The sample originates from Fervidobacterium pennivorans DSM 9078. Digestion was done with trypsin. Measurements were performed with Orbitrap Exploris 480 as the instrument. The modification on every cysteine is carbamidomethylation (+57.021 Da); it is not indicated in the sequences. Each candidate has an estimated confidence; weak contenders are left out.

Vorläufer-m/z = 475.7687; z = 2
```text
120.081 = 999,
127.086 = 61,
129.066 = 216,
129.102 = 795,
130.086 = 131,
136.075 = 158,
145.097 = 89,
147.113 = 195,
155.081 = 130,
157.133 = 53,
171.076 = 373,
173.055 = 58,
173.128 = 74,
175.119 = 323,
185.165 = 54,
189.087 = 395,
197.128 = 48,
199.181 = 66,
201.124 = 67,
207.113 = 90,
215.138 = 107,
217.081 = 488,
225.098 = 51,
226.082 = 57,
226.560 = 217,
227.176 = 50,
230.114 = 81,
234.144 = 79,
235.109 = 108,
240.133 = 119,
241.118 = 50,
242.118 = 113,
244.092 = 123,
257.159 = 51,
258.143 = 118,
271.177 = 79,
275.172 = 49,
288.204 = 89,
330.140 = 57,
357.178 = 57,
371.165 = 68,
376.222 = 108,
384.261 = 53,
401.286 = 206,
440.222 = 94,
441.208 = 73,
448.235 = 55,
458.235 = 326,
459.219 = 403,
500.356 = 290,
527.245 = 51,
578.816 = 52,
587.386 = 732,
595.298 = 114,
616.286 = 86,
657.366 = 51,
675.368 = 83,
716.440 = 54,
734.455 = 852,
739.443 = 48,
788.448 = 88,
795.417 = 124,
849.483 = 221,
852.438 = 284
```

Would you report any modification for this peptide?
No modification to report.

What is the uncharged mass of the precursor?
949.523 Da, where the mass equals 2 times (m/z − 1.00728).

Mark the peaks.
175.119 = y1+ +R | 288.204 = y2+ +L | 401.286 = y3+ +L | 500.356 = y4+ +V | 587.386 = y5+ +S | 734.455 = y6+ +F | 849.483 = y7+ +D | 217.081 = b2+ +TD | 271.177 = y2-NH3+ | 384.261 = y3-NH3+ | 716.440 = y6-H2O+ | 189.087 = a2+ | 199.181 = internal LL-CO | 207.113 = internal FS-CO | 227.176 = internal LL | 235.109 = internal FS | 120.081 = F immonium

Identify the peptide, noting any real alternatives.
TDFSVLLR (almost certain)

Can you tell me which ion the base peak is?
The ion F immonium accounts for m/z 120.081: the immonium ion of phenylalanine.

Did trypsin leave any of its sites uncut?
No missed cleavages.

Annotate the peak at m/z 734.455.
m/z: 734.455 | Ion: y6+ | Description: the last 6 residues (FSVLLR), charge 1+

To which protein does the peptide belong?
Phosphohydrolase (Ferpe_1640, H9UDV5), residues 350 to 357.